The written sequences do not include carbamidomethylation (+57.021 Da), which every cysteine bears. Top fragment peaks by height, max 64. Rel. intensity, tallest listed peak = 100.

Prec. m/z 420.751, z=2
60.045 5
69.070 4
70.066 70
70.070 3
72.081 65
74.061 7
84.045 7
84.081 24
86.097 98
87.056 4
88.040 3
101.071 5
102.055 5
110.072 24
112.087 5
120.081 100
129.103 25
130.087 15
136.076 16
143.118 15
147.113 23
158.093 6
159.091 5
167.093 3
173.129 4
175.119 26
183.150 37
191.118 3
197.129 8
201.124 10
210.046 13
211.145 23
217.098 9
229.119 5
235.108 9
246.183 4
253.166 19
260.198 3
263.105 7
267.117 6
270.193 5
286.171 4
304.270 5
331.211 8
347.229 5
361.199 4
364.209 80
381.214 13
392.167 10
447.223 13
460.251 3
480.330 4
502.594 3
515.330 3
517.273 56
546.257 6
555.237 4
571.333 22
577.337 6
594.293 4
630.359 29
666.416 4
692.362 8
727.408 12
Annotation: 175.119 = y1 +R | 331.211 = y3 +GV | 460.251 = y4 +E | 517.273 = y5 +G | 630.359 = y6 +L | 727.408 = y7 +P | 364.209 = y7^2 | 211.145 = b2 +IP | 158.093 = y1-NH3 | 183.150 = a2 | 70.066 = immonium P | 72.081 = immonium V | 84.045 = immonium E-H2O | 86.097 = immonium L/I | 102.055 = immonium E | 112.087 = immonium R-NH3
Candidate sequences:
#1 IPLGEGVR	very strong, 99%
Chemical formula: C37H65N11O11
Share of listed intensity explained: 51%
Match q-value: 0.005
Protein: Chorismate synthase (AROC, O02607)
Taxon: Toxoplasma gondii
Measured neutral mass: 839.487 Da

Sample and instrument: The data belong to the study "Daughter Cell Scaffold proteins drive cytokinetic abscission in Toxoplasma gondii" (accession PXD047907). Organism of origin: Toxoplasma gondii GT1. Recorded for this sample: material: tachyzoites. Protease used: trypsin. Analysis was carried out on Q Exactive.